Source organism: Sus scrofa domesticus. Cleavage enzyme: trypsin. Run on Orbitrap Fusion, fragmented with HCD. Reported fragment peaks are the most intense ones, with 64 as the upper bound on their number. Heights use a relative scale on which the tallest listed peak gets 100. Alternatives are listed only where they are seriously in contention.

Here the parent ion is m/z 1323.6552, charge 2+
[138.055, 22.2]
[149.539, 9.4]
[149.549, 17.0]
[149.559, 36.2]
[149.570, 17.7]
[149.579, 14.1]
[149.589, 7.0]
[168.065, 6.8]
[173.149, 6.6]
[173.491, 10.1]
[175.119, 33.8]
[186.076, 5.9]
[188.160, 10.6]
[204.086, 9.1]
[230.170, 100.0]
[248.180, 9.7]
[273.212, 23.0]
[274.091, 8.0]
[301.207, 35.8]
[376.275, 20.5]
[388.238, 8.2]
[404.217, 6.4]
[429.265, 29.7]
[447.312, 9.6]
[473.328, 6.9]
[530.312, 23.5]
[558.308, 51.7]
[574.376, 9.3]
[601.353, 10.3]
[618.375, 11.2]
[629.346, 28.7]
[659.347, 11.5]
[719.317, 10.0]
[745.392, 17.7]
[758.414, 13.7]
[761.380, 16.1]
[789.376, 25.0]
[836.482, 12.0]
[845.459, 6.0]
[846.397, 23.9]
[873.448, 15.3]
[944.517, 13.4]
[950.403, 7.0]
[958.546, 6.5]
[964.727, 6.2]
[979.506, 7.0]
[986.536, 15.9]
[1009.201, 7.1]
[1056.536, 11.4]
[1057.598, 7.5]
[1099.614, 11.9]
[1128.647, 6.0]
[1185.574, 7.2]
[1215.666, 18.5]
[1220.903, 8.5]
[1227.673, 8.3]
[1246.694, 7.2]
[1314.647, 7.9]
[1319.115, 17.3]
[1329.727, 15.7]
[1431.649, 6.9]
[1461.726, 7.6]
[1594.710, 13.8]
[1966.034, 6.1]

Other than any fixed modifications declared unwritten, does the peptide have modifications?
Reportable modification: yes; a TMT 6/10/11-plex tag on the N-terminus and carbamidomethylation on C5.

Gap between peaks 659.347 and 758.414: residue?
Peak-to-peak difference 99.067; matches valine (V), residue mass 99.068.

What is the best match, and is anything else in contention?
[TMT6plex]-AQEAC[Carbamidomethyl]GPLEMDSALSVVQNLER
Assignment confidence: confident, 99%

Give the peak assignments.
- 230.170: cleaved tag
- 558.308: b3
- 301.207: b1
- 175.119: y1
- 429.265: b2
- 629.346: b4
- 789.376: b5
- 846.397: b6
- 530.312: a3
- 273.212: a1
- 1215.666: y11
- 761.380: a5
- 758.414: y6
- 944.517: y8
- 659.347: y5
- 1056.536: b8
- 601.353: a4
- 1314.647: precursor-H2O(2+)
- 1461.726: y13
- 1057.598: y9
- 1185.574: b9
- 1431.649: b11
- 1128.647: y10

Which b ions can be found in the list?
b1, b2, b3, b4, b5, b6, b8, b9 and b11.

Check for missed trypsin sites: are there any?
Missed sites: 0.